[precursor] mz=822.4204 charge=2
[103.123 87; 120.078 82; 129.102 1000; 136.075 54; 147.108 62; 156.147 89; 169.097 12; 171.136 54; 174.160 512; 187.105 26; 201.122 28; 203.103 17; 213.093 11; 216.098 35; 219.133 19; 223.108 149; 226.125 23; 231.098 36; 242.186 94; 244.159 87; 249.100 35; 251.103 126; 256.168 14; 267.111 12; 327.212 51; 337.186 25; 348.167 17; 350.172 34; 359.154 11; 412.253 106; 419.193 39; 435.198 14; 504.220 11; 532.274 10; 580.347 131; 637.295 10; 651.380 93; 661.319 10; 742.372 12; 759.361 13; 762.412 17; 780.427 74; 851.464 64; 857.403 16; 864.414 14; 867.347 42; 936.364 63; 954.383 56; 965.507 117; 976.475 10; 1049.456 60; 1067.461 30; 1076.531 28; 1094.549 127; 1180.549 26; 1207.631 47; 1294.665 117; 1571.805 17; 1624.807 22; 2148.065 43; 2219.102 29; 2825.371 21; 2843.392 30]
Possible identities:
#1 SYVSLENAEAPAPAPK [confident, 99%]
Mods: none | Chemical formula: C73H114N18O25 | Calculated mass: 1642.8203 Da | Matched intensity: 55% | Backbone bonds with an ion: 10 of 15 | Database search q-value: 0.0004 | Observed mass: 1642.826 Da
Annotation:
* 129.102 = y1-H2O
* 136.075 = imm. Y
* 223.108 = a2
* 251.103 = b2
* 337.186 = int(APAP)
* 350.172 = b3
* 412.253 = y4
* 419.193 = b4-H2O
* 532.274 = b5-H2O
* 580.347 = y6
* 651.380 = y7
* 661.319 = b6-H2O
* 762.412 = y8-H2O
* 780.427 = y8
* 851.464 = y9
* 864.414 = b8
* 965.507 = y10
* 1076.531 = y11-H2O
* 1094.549 = y11
* 1207.631 = y12
* 1294.665 = y13

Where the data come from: The protease used was trypsin.